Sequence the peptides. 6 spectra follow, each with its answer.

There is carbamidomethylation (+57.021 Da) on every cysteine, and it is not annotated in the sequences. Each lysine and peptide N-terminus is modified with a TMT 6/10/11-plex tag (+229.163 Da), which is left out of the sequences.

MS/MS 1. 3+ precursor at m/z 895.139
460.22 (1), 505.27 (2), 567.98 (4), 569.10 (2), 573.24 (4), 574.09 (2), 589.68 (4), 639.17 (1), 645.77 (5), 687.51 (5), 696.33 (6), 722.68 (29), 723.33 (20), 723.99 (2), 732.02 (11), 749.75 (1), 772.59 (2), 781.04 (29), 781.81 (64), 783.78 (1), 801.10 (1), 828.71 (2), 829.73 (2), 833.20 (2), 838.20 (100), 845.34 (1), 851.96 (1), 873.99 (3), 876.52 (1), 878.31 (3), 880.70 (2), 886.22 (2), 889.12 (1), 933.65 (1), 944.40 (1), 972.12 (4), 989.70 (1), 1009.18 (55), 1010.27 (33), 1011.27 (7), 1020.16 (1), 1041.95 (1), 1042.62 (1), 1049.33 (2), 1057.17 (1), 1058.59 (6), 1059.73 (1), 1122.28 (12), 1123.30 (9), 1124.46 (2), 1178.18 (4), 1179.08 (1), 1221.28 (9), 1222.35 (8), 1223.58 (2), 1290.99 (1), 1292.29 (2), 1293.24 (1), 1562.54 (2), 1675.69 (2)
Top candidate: VMLPYSSGILTAVLPCLAYDDR
Certainty: near certain
Formula: C118[13C]4H196N27[15N]O35S2
Calculated monoisotopic mass: 2682.3964 Da
Order taken from the database: M2-L3, P4-L10, P15-A18, Y19-R22
Peak labels: y8^2 (505.27); y4 (567.98); b3 (573.24); b3 M+1 (574.09); b10^2 (645.77); b11^2 (696.33); b12-H2O^2 (722.68); b12^2 (732.02); b13^2 (781.81); b14^2 (838.20); y8 (1009.18); y8 M+1 (1010.27); b18^2 (1058.59); y9 (1122.28); y9 M+1 (1123.30); y21^2 (1178.18); y10 (1221.28); y10 M+1 (1222.35); y11 (1292.29); y11 M+1 (1293.24)

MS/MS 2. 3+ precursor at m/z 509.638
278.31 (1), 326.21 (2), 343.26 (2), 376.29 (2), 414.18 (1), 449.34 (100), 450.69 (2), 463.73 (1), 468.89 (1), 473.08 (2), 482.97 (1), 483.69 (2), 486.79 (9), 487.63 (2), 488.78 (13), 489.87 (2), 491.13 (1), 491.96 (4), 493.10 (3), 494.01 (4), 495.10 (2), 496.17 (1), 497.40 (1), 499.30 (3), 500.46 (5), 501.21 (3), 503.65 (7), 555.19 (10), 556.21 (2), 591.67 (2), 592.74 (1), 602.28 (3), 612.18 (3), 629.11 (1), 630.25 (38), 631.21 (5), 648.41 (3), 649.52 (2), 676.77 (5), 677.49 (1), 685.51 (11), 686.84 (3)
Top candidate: LASEWRPLLGR
Certainty: near certain
Formula: C67[13C]4H116N19[15N]O17
Calculated monoisotopic mass: 1525.8932 Da
Order taken from the database: A2-S3, W5-R6, P7-L9
Peak labels: b1 (343.26); y7^2 (449.34); b6^2 (486.79); b3 (501.21); y5 (555.19); y5 M+1 (556.21); b4 (630.25); b4 M+1 (631.21); b9^2 (648.41); b10^2 (676.77)

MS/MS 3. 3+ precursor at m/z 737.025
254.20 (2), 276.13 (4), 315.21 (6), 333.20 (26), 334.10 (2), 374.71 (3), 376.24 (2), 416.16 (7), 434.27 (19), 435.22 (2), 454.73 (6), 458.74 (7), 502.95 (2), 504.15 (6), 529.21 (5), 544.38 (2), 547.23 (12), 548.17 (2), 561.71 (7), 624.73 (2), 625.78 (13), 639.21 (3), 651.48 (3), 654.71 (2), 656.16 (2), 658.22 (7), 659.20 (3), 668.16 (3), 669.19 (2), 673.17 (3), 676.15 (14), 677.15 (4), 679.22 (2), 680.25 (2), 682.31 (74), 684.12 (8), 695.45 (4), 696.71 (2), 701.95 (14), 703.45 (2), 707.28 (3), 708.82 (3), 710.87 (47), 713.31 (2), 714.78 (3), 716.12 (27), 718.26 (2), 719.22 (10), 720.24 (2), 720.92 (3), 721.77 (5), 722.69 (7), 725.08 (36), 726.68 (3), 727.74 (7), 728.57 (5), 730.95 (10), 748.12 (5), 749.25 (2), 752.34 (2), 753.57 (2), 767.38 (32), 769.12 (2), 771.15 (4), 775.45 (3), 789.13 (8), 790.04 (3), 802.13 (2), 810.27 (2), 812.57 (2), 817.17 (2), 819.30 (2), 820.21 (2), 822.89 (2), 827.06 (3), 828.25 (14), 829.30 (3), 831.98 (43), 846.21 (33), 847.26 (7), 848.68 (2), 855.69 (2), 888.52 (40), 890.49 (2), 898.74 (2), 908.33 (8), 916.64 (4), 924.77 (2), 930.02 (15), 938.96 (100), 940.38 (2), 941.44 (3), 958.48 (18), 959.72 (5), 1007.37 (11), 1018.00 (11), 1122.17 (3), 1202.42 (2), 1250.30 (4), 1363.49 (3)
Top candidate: GDCWCVDQLGLELTGTR
Certainty: near certain
Formula: C90[13C]4H150N25[15N]O31S2
Calculated monoisotopic mass: 2208.0506 Da
Order taken from the database: G1-W4, D7-Q8
Peak labels: y2 (276.13); y3-H2O (315.21); y3 (333.20); y4-H2O (416.16); y4 (434.27); y4 M+1 (435.22); y5-H2O (529.21); y5 (547.23); y5 M+1 (548.17); b8^2 (625.78); y12^2 (651.48); y6 (676.15); y6 M+1 (677.15); b9^2 (682.31); b10-H2O^2 (701.95); b10^2 (710.87); b4 (748.12); b4 M+1 (749.25); b11^2 (767.38); y7 (789.13); y7 M+1 (790.04); b12^2 (831.98); y8 (846.21); y8 M+1 (847.26); b13^2 (888.52); b5 (908.33); b14-H2O^2 (930.02); b14^2 (938.96); b15-H2O^2 (958.48); b6 (1007.37); b16^2 (1018.00); b8 (1250.30); b9 (1363.49)

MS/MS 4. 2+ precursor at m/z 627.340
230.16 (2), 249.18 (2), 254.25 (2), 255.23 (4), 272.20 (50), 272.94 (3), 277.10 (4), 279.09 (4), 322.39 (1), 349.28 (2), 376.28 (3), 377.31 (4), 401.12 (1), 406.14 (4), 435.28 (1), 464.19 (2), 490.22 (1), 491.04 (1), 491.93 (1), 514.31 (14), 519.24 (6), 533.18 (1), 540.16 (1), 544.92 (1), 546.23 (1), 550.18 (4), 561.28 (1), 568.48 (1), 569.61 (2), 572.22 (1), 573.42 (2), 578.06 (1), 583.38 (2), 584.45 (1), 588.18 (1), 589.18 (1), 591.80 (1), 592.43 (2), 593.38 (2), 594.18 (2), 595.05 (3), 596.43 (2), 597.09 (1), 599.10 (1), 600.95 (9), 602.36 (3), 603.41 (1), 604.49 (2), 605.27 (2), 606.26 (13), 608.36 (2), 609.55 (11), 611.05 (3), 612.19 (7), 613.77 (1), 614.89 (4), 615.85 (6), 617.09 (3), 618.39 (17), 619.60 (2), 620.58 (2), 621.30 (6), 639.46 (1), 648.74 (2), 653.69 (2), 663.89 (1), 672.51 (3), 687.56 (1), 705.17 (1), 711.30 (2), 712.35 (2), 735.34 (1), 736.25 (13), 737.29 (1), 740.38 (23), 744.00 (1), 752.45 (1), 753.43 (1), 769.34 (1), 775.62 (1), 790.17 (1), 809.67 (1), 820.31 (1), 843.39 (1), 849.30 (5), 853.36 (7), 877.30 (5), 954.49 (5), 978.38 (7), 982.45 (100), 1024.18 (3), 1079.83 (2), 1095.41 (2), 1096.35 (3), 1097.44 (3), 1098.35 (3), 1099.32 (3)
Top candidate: FSFEIEPR
Certainty: near certain
Formula: C56[13C]4H89N12[15N]O16
Calculated monoisotopic mass: 1252.6655 Da
Order taken from the database: S2-E4, P7-R8
Peak labels: y2-H2O (254.25); y2-NH3 (255.23); y2 (272.20); b1 (377.31); y4 (514.31); precursor-H2O^2 (618.39); b4 (740.38); b5 (853.36); y7 (877.30); a6 (954.49); b6 (982.45)

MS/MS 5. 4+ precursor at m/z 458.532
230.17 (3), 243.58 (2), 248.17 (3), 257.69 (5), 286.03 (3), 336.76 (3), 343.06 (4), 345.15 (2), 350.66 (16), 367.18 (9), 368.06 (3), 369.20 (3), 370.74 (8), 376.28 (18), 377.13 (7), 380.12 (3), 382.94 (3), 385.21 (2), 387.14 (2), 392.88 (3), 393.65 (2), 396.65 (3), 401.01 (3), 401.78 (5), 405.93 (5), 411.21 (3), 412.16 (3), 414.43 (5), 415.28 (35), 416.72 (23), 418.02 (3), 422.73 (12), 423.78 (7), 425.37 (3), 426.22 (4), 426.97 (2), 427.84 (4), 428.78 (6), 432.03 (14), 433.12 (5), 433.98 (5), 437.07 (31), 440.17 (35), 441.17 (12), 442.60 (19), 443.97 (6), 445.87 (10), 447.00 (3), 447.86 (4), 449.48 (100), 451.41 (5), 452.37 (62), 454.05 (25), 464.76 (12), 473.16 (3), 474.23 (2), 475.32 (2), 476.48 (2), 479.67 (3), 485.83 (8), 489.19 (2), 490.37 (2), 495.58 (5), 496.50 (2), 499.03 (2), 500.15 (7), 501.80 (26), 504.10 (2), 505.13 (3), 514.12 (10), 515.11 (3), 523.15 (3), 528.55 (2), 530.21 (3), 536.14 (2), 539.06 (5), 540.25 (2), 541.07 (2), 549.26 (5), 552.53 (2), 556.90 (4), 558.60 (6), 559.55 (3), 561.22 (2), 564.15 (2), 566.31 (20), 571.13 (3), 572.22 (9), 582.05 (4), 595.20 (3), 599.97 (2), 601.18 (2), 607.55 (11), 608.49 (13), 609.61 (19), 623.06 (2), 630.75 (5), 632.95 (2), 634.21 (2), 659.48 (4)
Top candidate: FHGEEVAVKK
Certainty: near certain
Formula: C76[13C]12H142N17[15N]3O21
Calculated monoisotopic mass: 1830.0972 Da
Order taken from the database: F1-H2, G3-E4, A7-K9
Peak labels: b4^2 (350.66); y1 (376.28); b5^2 (415.28); y8^3 (440.17); y4^2 (452.37); precursor-H2O^4 (454.05); b6^2 (464.76); y5^2 (501.80); b2 (514.12); b2 M+1 (515.11); y6^2 (566.31)

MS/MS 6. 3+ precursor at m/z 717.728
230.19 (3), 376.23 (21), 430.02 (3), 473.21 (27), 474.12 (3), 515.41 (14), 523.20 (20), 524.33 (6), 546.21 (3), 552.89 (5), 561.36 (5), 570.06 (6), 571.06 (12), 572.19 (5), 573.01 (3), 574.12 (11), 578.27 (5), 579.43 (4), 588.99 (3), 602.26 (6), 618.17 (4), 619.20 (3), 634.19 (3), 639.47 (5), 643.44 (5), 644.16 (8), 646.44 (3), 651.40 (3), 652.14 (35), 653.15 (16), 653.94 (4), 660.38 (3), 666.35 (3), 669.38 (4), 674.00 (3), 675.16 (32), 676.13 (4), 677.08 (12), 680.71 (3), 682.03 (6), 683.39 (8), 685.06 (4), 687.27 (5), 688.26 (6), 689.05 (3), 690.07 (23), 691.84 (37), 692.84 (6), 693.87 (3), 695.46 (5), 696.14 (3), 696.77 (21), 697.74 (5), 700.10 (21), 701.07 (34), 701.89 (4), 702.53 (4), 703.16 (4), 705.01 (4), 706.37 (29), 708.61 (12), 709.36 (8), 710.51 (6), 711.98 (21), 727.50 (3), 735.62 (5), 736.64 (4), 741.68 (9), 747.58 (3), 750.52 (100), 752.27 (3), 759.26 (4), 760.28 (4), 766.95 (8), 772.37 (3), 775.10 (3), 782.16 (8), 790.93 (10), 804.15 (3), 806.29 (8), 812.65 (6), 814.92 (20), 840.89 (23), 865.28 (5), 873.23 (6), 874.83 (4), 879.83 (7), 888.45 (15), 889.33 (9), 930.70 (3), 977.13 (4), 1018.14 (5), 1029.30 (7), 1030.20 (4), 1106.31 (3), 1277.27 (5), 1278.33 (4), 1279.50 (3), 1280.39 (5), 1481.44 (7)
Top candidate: SLSENLGVQENVEFK
Certainty: very likely
Formula: C89[13C]8H157N21[15N]2O31
Calculated monoisotopic mass: 2150.1625 Da
Order taken from the database: S1-N5, G7-V8, Q9-E10
Peak labels: y1 (376.23); b8^2 (515.41); y2 (523.20); y2 M+1 (524.33); y3 (652.14); y3 M+1 (653.15); b11-H2O^2 (691.84); y10^2 (696.77); b11^2 (701.07); precursor-H2O^3 (711.98); b12^2 (750.52); b13^2 (814.92); y5 (865.28); b6 (873.23); b14^2 (888.45)

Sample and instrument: Sample organism: Mus musculus. Lysates acetone precipitated, reduced, alkylated, trypsin digested, TMT labelled and mixed, high pH reversed-phase fractionated into 24 concatenated fractions; nanoLC C18 on Orbitrap Fusion Lumos in SPS-MS3 mode. Proteins were digested with trypsin. The fragmentation method was CID. Low-resolution MS/MS; allow 0.5 m/z on fragment masses.